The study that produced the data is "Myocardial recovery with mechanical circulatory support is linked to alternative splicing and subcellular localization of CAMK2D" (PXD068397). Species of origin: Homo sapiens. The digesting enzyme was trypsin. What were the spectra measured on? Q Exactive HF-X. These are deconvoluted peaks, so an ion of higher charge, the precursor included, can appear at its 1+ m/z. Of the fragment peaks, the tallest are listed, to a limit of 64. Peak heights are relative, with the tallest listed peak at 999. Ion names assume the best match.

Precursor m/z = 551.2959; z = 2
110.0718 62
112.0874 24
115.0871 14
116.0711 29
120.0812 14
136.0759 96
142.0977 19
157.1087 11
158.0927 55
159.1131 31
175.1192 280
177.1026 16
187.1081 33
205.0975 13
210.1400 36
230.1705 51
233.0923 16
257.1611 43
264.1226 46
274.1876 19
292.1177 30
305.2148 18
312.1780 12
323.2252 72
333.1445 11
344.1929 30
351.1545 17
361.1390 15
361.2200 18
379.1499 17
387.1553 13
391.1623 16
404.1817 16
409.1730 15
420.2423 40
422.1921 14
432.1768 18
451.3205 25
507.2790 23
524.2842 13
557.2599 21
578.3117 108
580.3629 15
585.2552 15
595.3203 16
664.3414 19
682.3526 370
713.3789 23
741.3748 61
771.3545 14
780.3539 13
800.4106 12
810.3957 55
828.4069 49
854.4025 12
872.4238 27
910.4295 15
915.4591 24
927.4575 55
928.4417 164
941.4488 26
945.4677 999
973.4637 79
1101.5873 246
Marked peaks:
ion	m/z
y6	682.3526
y1	175.1192
precursor	1101.5873
b3	578.3117
immonium Y	136.0759
b4	741.3748
y1-NH3	158.0927
b5-H2O	810.3957
b5	828.4069
y2-NH3	257.1611
b1	420.2423
y3-NH3	344.1929
immonium R-NH3	112.0874
b2	507.2790
a4	713.3789
y2	274.1876
y6-H2O	664.3414
y3	361.2200
whole tag	305.2148
y5	595.3203
internal SAYS	409.1730
y4	524.2842
a5	800.4106
y1-H2O	157.1087
ID: [+304.2071]-DSAYSVR
Confidence in the match: confident, 99%
Share of listed intensity explained: 43%
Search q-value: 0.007
Source protein: Filamin-C (FLNC, Q14315)
Species: Homo sapiens
Neutral mass: 1100.577 Da
Specificity: one end was not made by the enzyme
Residues the ladder does not order: none